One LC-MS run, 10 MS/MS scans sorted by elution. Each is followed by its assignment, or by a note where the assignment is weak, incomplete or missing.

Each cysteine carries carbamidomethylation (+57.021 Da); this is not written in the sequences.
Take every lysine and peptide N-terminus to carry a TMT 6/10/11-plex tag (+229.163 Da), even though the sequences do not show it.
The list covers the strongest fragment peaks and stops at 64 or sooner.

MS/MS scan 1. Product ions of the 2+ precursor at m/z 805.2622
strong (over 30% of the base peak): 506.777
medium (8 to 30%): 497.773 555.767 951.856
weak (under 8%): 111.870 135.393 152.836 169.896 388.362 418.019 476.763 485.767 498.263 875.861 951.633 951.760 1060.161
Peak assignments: -
What it could be: not identified

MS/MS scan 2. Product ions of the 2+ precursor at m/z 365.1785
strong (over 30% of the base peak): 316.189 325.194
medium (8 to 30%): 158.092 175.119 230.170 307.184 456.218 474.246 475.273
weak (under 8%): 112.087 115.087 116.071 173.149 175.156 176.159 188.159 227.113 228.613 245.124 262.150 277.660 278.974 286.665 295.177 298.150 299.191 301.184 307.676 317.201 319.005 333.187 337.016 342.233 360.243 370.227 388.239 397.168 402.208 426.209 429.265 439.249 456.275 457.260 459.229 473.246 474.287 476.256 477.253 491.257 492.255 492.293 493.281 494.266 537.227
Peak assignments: -
What it could be: not identified

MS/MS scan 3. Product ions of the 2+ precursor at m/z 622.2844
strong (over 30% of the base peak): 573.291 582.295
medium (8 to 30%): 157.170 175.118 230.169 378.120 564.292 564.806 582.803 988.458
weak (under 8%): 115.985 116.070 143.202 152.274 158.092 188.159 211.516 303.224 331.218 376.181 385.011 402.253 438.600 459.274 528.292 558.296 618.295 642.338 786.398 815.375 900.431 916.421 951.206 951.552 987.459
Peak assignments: y1-17 158.09 | y1 175.12 | tag ion 230.17 | a1 303.22 | b1 331.22 | b2 402.25 | b3 459.27 | b4-98 528.29 | prec-98^2 573.29 | y7 618.30 | b5-98 642.34 | b7-98 786.40 | y10-98 815.38 | b9-98 900.43
What it could be:
  TAGS[Phospho]NGSGGAR (0.95)
Error: -1.2 ppm
Bond coverage: 5 of 10
Protein match: 1,3-beta-glucan synthase (CHLRE_13g574900v5, A0A2K3CZX6)
Organism: Chlamydomonas reinhardtii

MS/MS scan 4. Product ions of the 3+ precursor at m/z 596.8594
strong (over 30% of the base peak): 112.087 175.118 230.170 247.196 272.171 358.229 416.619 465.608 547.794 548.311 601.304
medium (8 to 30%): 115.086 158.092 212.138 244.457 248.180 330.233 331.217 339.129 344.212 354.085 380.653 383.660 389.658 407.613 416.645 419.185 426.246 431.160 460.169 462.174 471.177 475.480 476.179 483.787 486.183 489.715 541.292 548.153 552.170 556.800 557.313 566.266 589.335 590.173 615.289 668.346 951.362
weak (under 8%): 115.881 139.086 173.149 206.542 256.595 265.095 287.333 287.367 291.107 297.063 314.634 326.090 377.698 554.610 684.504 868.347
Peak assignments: -
What it could be: unknown

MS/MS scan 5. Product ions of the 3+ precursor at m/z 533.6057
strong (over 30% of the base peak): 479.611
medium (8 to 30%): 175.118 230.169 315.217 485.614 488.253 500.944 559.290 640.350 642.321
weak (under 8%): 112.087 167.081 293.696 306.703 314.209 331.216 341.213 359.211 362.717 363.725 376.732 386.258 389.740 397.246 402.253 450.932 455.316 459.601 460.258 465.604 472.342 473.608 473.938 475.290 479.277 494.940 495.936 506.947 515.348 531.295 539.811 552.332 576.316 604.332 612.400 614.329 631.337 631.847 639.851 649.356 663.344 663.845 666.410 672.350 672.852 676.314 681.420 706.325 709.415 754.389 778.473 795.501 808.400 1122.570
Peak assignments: -
What it could be: no peptide assigned

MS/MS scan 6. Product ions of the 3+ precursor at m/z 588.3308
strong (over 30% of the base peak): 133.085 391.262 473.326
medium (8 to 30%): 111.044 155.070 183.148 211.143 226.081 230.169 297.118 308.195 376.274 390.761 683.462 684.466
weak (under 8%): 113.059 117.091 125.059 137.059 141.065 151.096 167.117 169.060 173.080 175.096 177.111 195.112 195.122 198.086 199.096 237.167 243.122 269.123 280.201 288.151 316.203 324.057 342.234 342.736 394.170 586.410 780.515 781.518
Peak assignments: -
What it could be: unassigned

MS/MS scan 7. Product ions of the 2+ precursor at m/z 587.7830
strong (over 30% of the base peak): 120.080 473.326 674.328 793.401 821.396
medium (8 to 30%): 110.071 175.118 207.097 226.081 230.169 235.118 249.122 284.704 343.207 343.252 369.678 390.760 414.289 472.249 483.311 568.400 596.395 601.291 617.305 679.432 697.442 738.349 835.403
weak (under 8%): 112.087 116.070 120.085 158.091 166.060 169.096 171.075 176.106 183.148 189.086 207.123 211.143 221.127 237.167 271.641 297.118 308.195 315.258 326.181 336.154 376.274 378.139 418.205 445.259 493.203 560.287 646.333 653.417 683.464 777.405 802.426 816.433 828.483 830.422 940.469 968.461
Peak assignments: imm(F) 120.08 | y2-18 189.09 | y2 207.10 | tag ion 230.17 | y3-18 336.15 | a2 445.26 | b3 560.29 | b4 617.31 | a5 646.33 | b5 674.33 | a6 793.40 | b6 821.40 | a7 940.47 | b7 968.46
What it could be:
  NESGGFFTS (0.55)

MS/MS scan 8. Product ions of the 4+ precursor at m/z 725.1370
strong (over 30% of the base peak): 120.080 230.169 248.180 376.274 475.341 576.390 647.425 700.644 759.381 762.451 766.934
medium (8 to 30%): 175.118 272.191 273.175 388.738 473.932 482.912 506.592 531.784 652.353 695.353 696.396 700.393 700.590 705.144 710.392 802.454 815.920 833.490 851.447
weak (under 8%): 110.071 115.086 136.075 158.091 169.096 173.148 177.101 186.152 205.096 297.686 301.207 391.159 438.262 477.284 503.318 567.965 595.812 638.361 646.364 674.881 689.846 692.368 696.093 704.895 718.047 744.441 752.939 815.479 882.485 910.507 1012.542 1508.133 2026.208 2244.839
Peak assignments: -
What it could be: no reliable match

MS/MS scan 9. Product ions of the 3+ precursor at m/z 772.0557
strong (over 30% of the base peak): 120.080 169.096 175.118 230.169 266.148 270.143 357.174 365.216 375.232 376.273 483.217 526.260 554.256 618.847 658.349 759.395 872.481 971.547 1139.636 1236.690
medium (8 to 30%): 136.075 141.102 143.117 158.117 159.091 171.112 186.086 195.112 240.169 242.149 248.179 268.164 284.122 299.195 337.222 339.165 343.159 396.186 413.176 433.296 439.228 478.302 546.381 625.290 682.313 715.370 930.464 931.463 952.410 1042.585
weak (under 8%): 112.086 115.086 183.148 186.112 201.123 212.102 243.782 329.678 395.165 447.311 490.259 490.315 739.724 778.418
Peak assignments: -
What it could be: not identified

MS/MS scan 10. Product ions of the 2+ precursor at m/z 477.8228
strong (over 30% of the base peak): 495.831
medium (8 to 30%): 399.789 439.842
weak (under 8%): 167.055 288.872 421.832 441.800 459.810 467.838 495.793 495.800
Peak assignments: -
What it could be: no reliable match

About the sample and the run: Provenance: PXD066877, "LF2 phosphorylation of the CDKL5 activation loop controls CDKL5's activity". Source species: Chlamydomonas reinhardtii. Sample conditions: method: TMT 6-plex, Q Exactive Plus. Proteins were proteolysed with trypsin. The technique used to fragment the peptides was HCD.